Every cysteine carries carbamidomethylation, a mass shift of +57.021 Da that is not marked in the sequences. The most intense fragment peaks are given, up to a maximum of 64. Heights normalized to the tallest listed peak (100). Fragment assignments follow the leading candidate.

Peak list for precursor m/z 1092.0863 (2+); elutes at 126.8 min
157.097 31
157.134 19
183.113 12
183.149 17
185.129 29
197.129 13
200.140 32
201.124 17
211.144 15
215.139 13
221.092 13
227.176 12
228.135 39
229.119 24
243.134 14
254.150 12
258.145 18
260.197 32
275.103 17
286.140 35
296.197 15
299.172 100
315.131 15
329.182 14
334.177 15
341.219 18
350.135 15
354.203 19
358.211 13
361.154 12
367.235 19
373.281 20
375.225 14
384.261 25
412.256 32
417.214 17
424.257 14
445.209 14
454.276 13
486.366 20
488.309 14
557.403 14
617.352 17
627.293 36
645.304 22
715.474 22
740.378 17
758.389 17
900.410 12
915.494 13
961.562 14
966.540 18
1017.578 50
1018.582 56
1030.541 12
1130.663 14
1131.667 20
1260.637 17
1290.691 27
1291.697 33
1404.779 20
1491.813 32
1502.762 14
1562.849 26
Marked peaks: 375.225 -> y(3); 488.309 -> y(4); 617.352 -> y(5); 1030.541 -> y(9); 1260.637 -> y(11); 1502.762 -> y(13); 185.129 -> b(2); 299.172 -> b(3); 412.256 -> b(4); 258.145 -> y(2)-H2O; 157.134 -> a(2); 384.261 -> a(4); 315.131 -> internal NEA; 341.219 -> internal LNI
Match: ALNILGVELTENEAVEIVEK
Confidence: fairly confident
PTMs: none
Molecular formula: C96H163N23O34
Calculated monoisotopic mass: 2182.1733 Da
Precursor mass error: -7.0 ppm
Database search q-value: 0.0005
Protein match: R3H domain protein (HMPREF0397_1504, D5RE69)
Position in protein: 21-40
Taxon: Fusobacterium nucleatum
Neutral mass: 2182.158 Da
Order not fixed by the main ion series: A1-L2, L5-V7, E8-L9, T10-E11, N12-V15, V18-K20
Likely interfering peptide: GVEYGLASLCIGGGMGTALILK (2+, m/z 1090.58): 157.097 -> b(2); 260.197 -> y(2); 286.140 -> b(3); 373.281 -> y(3); 486.366 -> y(4); 557.403 -> y(5); 715.474 -> y(7); 1017.578 -> y(11); 1130.663 -> y(12); 1290.691 -> y(13)

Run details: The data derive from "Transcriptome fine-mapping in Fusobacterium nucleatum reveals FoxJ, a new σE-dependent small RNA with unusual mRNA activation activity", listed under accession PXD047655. Species sampled: Fusobacterium nucleatum subsp. nucleatum ATCC 23726. Recorded for this sample: strain: ATCC 23726; material: cells; genome: NZ_CP028109.1. Enzyme used for proteolysis: trypsin. Mass spectrometer Orbitrap Fusion, fragmentation HCD.